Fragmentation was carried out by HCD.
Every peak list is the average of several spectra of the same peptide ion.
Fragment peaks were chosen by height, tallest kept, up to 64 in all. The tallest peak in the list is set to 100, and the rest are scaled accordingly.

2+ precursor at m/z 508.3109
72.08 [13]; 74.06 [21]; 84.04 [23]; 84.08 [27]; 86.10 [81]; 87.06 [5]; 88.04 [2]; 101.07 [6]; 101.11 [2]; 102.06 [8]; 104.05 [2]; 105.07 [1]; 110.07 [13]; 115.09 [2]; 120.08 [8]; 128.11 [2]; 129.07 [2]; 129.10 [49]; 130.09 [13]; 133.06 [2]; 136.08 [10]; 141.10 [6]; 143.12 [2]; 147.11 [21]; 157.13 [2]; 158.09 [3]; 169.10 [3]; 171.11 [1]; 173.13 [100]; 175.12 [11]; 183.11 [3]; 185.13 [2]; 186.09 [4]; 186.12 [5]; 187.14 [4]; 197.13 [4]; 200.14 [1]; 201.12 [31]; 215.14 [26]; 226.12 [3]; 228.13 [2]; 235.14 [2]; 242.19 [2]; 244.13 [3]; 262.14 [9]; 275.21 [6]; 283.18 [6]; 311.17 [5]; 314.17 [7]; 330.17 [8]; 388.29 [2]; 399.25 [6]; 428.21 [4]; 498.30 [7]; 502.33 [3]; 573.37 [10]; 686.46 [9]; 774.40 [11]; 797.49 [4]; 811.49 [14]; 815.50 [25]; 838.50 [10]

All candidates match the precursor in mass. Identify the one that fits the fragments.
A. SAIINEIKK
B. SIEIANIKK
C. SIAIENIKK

B fits best. b and y ions matched: 3 for A, 9 for B and 6 for C.

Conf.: very strong
Ion assignments: a2 at 173.13, immonium L/I at 86.10, y1-H2O at 129.10, b2 at 201.12, immonium K-NH3 at 84.08, y7 at 815.50, immonium E-H2O at 84.04, y1 at 147.11, y1-NH3 at 130.09, y5 at 573.37, y6 at 686.46, immonium E at 102.06, b3 at 330.17, int. EIA at 314.17, y2 at 275.21, y7-H2O++ at 399.25, immonium N at 87.06, int. AN at 186.09, int. EIAN at 428.21, y7-H2O at 797.49, b2-H2O at 183.11, int. AN-CO at 158.09, y4 at 502.33, int. IK at 242.19, int. NI at 228.13, int. IA-CO at 157.13, y3 at 388.29, int. IA at 185.13, immonium K at 101.11, int. NI-CO at 200.14